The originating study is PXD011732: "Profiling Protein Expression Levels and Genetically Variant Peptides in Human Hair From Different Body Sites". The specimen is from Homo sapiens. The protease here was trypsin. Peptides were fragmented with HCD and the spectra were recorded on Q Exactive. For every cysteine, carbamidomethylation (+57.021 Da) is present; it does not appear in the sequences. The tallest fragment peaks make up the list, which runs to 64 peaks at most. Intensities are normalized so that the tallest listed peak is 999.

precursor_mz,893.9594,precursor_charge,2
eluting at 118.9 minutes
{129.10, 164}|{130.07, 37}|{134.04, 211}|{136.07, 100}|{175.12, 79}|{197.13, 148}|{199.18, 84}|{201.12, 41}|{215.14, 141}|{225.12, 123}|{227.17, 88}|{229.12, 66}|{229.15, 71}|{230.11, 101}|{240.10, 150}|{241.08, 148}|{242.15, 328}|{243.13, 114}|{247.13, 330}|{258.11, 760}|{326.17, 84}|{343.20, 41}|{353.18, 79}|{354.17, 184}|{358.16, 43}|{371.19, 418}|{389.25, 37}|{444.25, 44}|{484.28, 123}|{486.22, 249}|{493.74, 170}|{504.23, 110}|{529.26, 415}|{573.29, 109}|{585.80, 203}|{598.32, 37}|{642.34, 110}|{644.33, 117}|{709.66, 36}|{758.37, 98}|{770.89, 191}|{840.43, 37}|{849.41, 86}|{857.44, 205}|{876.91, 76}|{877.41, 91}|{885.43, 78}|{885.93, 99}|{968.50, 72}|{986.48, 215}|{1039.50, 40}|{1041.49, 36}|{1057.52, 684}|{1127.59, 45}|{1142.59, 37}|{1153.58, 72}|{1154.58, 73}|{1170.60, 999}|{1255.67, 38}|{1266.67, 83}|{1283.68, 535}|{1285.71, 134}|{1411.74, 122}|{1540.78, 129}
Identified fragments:
134.04 → y1+
247.13 → y2+
504.23 → y4+
444.25 → b4+
573.29 → b5+
644.33 → b6+
758.37 → b7+
857.44 → b8+
986.48 → b9+
493.74 → b9++
1057.52 → b10+
529.26 → b10++
1170.60 → b11+
585.80 → b11++
1283.68 → b12+
642.34 → b12++
1411.74 → b13+
1540.78 → b14+
770.89 → b14++
229.12 → y2-H2O+
358.16 → y3-H2O+
486.22 → y4-H2O+
1039.50 → b10-H2O+
1153.58 → b11-NH3+
1266.67 → b12-NH3+
199.18 → int(LI-CO)
215.14 → int(LE-CO)
225.12 → int(LE-H2O)
227.17 → int(LI)
230.11 → int(QE-CO)
240.10 → int(QE-H2O)
242.15 → int(IQ)
243.13 → int(LE)
258.11 → int(QE)
353.18 → int(IQE-H2O)
371.19 → int(IQE)
484.28 → int(LIQE)
1154.58 → b11-NH3+ isotope
Top hit: KSDLEANVEALIQEID
Est. probability: 99%
Mods: none | Formula: C76H127N19O30 | Calculated mass: 1785.8996 Da | Intensity explained: 80% | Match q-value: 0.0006 | Neutral mass: 1785.904 Da | Cleavage: one end was not made by the enzyme | Order taken from the database: K1-L4